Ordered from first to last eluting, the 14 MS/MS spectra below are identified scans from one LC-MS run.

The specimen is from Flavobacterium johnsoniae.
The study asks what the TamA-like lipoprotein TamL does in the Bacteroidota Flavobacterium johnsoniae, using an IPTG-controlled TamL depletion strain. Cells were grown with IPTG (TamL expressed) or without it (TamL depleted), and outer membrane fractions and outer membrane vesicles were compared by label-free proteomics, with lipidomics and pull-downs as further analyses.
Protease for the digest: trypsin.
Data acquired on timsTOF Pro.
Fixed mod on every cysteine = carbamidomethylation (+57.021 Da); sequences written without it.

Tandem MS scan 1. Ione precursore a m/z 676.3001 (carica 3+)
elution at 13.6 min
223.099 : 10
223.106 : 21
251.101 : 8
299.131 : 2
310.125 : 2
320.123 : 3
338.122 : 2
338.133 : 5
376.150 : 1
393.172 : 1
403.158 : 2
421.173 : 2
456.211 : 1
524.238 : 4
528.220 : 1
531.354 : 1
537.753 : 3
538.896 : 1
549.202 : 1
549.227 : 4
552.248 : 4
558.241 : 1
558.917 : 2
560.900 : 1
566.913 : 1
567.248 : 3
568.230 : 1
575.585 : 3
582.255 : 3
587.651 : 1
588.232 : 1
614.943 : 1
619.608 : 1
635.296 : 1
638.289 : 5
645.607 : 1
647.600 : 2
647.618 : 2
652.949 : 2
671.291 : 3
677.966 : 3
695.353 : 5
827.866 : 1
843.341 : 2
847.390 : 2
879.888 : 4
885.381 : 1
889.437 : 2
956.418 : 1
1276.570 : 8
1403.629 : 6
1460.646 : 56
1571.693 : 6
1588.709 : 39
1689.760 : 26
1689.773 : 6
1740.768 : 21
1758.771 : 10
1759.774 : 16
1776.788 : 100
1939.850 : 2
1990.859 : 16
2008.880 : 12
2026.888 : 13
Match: SYSTQGQNSTYDYSNRR (firm, 99%)
Mods: none
Monoisotopic mass: 2025.8777 Da
Explained intensity: 71%
Source protein: Vitellogenin II (SAMN05444388_102518, A0A1M5JG88)
Fragment annotation:
ion	m/z
a2	223.106
b2	251.101
b3-H2O	320.123
b3	338.133
b4-H2O	421.173
y8^2+	537.753
b5-H2O	549.227
b5	567.248
y10^2+	638.289
y5	695.353
y15-H2O^2+	879.888
y7-NH3	956.418
y11	1403.629
y12	1460.646
y13-NH3	1571.693
y13	1588.709
y14	1689.760
y15-H2O	1758.771
y15-NH3	1759.774
y15	1776.788
y16	1939.850
precursor	2026.888

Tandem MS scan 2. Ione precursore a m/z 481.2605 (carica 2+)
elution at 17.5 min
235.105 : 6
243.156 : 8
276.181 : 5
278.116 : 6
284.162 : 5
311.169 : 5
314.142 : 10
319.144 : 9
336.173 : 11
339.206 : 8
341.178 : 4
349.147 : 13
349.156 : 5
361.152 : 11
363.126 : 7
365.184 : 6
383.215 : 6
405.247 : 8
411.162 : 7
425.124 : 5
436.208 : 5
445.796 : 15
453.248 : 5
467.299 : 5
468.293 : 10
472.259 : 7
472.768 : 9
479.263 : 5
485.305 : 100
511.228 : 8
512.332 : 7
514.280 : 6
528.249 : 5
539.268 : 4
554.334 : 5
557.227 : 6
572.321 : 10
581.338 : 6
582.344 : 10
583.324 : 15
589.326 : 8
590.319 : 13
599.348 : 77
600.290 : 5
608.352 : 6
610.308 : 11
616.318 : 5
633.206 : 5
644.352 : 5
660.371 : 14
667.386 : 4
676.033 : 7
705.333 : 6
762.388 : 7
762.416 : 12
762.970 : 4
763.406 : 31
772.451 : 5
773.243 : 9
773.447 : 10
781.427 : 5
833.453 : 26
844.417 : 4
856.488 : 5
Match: GAAYNPVAAK (good, 90%)
Mods: none
Monoisotopic mass: 960.5029 Da
Explained intensity: 38%
Source protein: Dienelactone hydrolase (SAMN05444388_102189, A0A1M5IP00)
Fragment annotation:
ion	m/z
y5^2+	243.156
int(NPV)	311.169
int(AYN)	349.147
precursor-H2O^2+	472.259
y5	485.305
b6-NH3	557.227
y6	599.348
y7	762.416
y8	833.453

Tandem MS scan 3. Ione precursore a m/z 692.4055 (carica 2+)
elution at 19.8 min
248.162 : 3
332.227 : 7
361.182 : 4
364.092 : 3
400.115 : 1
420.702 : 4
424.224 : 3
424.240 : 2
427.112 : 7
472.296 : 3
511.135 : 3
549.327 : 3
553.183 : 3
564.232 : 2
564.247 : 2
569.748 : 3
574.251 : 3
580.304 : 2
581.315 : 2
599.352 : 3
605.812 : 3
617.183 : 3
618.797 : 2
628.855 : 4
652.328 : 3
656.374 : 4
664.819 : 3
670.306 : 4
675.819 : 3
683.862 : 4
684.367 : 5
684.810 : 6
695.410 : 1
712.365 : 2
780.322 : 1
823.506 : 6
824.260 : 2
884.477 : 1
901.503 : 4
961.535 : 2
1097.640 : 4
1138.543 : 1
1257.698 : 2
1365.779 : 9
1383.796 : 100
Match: KTGPVNILNDGKK (good, 90%)
Mods: none
Monoisotopic mass: 1382.7882 Da
Explained intensity: 54%
Source protein: Hypothetical lipoprotein (Fjoh_4978, A5F9Z8)
Fragment annotation:
ion	m/z
y3	332.227
y10^2+	549.327
b6-NH3	580.304
y6-H2O	656.374
b8	823.506
y8-NH3	884.477
y8	901.503
y10	1097.640
precursor	1383.796

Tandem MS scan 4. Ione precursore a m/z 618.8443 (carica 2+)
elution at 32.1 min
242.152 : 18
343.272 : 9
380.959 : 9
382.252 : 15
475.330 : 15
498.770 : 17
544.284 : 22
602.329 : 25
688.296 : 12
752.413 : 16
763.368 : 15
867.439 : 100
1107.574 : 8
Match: LQKDYDTLIK (good, 90%)
Mods: none
Monoisotopic mass: 1235.6762 Da
Explained intensity: 53%
Source protein: S1 motif domain-containing protein (SAMN05444388_101924, A0A1M5HMM2)
Fragment annotation:
ion	m/z
b2	242.152
y6	752.413
b6	763.368
y7	867.439

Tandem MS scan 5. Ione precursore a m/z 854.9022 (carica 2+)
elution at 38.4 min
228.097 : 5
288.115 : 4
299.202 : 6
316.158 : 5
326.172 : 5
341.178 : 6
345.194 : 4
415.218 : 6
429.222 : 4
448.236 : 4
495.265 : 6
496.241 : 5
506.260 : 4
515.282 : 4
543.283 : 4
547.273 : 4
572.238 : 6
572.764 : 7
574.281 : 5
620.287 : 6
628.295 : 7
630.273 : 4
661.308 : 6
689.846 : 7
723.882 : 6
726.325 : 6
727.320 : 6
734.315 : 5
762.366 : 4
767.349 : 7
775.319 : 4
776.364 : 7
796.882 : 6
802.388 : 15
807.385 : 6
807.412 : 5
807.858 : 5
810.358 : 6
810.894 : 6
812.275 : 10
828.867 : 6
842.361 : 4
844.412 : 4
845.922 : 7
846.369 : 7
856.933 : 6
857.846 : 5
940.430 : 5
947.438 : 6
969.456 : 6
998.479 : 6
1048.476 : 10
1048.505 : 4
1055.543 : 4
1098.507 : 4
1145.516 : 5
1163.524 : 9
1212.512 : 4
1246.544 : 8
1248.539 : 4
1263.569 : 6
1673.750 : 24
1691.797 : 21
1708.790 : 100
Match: GTSSITNTNVNDSWGR (good, 90%)
Mods: none
Monoisotopic mass: 1707.7812 Da
Explained intensity: 38%
Source protein: Conserved repeat domain protein (Fjoh_2687, A5FGF2)
Fragment annotation:
ion	m/z
b3-H2O	228.097
b6	547.273
y10-H2O^2+	572.764
y5	620.287
b7	661.308
y6	734.315
b8	762.366
y14-NH3^2+	767.349
precursor-NH3^2+	846.369
y8	947.438
y9	1048.476
y10-NH3	1145.516
y11-NH3	1246.544
y11	1263.569
precursor	1708.790

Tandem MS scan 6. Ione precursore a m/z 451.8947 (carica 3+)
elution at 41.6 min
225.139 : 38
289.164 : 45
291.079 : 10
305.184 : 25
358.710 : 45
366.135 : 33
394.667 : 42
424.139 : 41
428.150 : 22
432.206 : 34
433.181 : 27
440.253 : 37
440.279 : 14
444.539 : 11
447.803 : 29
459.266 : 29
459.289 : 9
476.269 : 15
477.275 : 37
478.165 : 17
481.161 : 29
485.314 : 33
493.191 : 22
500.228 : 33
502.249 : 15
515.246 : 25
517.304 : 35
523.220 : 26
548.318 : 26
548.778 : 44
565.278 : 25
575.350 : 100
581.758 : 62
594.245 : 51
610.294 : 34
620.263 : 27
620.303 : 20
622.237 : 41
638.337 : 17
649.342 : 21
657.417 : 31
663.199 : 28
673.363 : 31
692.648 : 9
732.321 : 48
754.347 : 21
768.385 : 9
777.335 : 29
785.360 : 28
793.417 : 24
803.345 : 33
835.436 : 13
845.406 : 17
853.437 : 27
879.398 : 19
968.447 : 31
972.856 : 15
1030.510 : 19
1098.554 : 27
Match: AWKDYDVELSK (good, 90%)
Mods: none
Monoisotopic mass: 1352.6612 Da
Explained intensity: 13%
Source protein: Nucleotide-diphospho-sugar transferase (SAMN05444388_105259, A0A1M5P715)
Fragment annotation:
ion	m/z
y4	476.269
y9^2+	548.778
y5	575.350
y7-H2O	835.436
y7	853.437
y8	968.447

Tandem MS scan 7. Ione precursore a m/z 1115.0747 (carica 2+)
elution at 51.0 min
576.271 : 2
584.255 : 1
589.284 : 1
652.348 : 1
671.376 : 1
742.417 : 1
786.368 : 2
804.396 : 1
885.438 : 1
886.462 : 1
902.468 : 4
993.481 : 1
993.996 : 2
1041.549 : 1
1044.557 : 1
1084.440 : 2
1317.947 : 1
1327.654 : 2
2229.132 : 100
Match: VANYQQVVPSTWNASPKDPK (good, 90%)
Mods: none
Monoisotopic mass: 2228.1226 Da
Explained intensity: 11%
Source protein: Nickel-dependent hydrogenase, large subunit (Fjoh_3907, A5FD05)
Fragment annotation:
ion	m/z
b5	576.271
y6	671.376
y7	742.417
b7-NH3	786.368
b8-NH3	885.438
b8	902.468
b18^2+	993.481
y12	1327.654

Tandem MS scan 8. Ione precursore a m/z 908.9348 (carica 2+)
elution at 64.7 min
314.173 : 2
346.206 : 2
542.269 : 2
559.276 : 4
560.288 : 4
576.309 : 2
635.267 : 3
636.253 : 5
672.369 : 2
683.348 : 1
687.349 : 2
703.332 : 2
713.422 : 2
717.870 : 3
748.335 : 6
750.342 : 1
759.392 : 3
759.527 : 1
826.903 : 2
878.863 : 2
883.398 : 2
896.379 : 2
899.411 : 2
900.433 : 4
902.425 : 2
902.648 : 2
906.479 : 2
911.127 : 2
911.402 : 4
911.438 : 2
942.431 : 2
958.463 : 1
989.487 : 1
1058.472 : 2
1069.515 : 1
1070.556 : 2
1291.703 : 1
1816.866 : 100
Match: [-17.0265]-QGTNHNLYFSLPAESR (good, 90%)
Mods: cyclisation to pyroglutamate on the N-terminus
Monoisotopic mass: 1815.8540 Da
Explained intensity: 69%
Source protein: Phosphate-selective porin O and P (SAMN05444388_10386, A0A1M5KI88)
Fragment annotation:
ion	m/z
y5	559.276
y6	672.369
b7	748.335
y7	759.392
precursor-NH3^2+	900.433
y8	906.479
b8	911.402
b9	1058.472
y9	1069.515
precursor	1816.866

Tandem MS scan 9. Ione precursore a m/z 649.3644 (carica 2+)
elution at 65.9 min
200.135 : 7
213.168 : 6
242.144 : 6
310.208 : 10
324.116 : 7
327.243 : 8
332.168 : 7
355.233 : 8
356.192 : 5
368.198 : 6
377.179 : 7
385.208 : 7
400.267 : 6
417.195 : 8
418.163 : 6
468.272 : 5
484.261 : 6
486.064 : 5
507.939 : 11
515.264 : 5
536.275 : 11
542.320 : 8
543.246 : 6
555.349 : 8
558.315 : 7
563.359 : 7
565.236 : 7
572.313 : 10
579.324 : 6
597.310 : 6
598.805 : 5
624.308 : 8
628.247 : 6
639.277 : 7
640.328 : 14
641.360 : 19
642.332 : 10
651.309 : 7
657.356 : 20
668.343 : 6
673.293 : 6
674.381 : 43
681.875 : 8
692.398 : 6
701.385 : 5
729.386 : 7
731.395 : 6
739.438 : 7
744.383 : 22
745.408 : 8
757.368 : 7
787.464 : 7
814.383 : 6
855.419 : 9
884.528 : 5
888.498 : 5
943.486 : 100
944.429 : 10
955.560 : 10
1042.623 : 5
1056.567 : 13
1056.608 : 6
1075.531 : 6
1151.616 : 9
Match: AGLLAQSFVTYK (good, 90%)
Mods: none
Monoisotopic mass: 1296.7078 Da
Explained intensity: 34%
Fragment annotation:
ion	m/z
b4	355.233
y5-NH3	640.328
b7	641.360
y5	657.356
y6	744.383
y7-NH3	855.419
y8	943.486
y9	1056.567
b11	1151.616

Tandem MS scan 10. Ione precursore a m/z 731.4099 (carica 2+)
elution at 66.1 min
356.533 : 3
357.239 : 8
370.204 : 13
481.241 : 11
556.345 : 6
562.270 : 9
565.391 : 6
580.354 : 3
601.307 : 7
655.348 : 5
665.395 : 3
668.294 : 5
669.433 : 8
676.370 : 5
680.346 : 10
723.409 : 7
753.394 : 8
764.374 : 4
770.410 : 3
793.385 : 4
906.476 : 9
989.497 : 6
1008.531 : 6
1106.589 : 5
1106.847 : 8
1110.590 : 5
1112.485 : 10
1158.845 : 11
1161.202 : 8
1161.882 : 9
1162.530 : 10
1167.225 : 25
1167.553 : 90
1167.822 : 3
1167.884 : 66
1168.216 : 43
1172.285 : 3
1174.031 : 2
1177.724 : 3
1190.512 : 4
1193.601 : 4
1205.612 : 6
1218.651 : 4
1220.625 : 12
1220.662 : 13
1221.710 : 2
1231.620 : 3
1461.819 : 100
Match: LKNVTLSWEFPK (good, 90%)
Mods: none
Monoisotopic mass: 1460.8028 Da
Explained intensity: 27%
Source protein: TonB-linked outer membrane protein, SusC/RagA family (SAMN05444388_11091, A0A1M5SQC9)
Fragment annotation:
ion	m/z
b5	556.345
b10-NH3^2+	601.307
b6	669.433
y6	793.385
y7	906.476
y8-H2O	989.497
y9	1106.589
b10	1218.651
y10	1220.625
precursor	1461.819

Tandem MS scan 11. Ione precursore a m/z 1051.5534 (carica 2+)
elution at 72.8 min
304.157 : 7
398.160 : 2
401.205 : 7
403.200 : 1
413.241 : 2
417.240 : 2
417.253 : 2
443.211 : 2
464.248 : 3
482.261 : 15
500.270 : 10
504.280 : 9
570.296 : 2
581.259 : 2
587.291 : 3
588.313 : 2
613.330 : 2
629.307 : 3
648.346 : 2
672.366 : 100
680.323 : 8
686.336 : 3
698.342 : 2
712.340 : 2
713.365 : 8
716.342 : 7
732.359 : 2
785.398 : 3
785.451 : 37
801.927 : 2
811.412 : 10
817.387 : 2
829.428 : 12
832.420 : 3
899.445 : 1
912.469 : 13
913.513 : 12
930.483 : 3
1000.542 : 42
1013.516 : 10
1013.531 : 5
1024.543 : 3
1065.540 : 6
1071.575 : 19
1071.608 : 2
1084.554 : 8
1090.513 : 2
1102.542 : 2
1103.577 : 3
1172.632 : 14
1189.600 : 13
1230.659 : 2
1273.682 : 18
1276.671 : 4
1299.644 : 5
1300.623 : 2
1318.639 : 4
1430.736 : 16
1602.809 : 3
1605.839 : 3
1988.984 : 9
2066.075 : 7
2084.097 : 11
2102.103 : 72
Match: EAVTVSELTTASQLPASLER (firm, 99%)
Mods: none
Monoisotopic mass: 2101.0903 Da
Explained intensity: 80%
Source protein: Glycine dehydrogenase (decarboxylating) (gcvP, A5FMT0)
Fragment annotation:
ion	m/z
y2	304.157
b4	401.205
y3	417.240
b5-H2O	482.261
b5	500.270
y4	504.280
y6	672.366
b7-H2O	698.342
b7	716.342
y7	785.451
y15^2+	801.927
b8-H2O	811.412
b8	829.428
b9-H2O	912.469
y8	913.513
b9	930.483
y9	1000.542
b10-H2O	1013.516
y10	1071.575
b11-H2O	1084.554
b11	1102.542
y11	1172.632
b12	1189.600
y12	1273.682
b13-H2O	1299.644
b13-NH3	1300.623
b14	1430.736
y15	1602.809
precursor	2102.103

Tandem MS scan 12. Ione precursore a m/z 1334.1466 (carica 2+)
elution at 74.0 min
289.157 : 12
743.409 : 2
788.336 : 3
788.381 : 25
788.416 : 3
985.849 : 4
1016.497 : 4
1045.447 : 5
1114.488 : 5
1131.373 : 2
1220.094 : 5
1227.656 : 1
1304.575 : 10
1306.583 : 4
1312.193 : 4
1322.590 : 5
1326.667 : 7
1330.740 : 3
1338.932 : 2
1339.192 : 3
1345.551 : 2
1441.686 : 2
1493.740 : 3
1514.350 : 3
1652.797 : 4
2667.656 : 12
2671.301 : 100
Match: IDIDEFNNTIEHPILDPSVTDNR (good, 90%)
Mods: none
Monoisotopic mass: 2666.2824 Da
Explained intensity: 27%
Fragment annotation:
ion	m/z
y2	289.157
y7	788.381
y9	1016.497
b9-NH3	1045.447
y21^2+	1220.094
b11	1304.575
b12	1441.686

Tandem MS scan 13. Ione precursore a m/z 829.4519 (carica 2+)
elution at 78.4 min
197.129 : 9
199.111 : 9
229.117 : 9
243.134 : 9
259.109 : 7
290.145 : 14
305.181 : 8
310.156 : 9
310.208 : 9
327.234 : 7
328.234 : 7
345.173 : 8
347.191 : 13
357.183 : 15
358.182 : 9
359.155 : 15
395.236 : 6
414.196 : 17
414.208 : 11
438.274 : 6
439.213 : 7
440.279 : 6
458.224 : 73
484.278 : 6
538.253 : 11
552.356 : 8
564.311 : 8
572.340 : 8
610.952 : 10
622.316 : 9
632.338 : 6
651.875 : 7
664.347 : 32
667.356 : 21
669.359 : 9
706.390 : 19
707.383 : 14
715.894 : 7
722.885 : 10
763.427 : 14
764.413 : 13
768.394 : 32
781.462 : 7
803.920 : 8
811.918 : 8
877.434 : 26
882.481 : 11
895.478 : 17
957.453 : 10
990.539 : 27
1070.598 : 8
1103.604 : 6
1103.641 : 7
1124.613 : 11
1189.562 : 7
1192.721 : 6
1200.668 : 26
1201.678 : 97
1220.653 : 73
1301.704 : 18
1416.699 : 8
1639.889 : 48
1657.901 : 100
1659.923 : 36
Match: VEQTPLLNVFNLDR (firm, 99%)
Mods: none
Monoisotopic mass: 1656.8835 Da
Explained intensity: 29%
Fragment annotation:
ion	m/z
b2	229.117
y2	290.145
b3	357.183
int(EQT)	359.155
b4	458.224
b5-NH3	538.253
y5	664.347
y12-H2O^2+	706.390
b7-H2O	763.427
b7-NH3	764.413
b8	895.478
y8	990.539
y9	1103.604
b10-NH3	1124.613
y10	1200.668
y11	1301.704

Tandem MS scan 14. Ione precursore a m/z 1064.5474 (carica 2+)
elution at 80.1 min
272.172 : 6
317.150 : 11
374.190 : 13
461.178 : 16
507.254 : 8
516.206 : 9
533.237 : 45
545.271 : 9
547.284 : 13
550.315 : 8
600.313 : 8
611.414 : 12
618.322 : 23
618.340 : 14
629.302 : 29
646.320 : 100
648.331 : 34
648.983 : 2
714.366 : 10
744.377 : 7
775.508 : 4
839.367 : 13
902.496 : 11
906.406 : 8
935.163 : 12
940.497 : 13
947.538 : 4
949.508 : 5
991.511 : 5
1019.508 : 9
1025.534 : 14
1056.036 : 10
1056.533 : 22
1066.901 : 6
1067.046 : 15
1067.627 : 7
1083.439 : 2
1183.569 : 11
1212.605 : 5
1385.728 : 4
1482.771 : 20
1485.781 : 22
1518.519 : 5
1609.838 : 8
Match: TM[+15.9949]LGNIPFEYGDYLIIPR (good, 90%)
Mods: oxidation on M2
Monoisotopic mass: 2127.0711 Da
Explained intensity: 48%
Fragment annotation:
ion	m/z
y2	272.172
b5-NH3	516.206
b5	533.237
y5	611.414
a6	618.322
b6-NH3	629.302
b6	646.320
y16^2+	940.497
precursor-NH3^2+	1056.036
precursor-NH3^2+ isotope	1056.533
y11	1385.728
y12	1482.771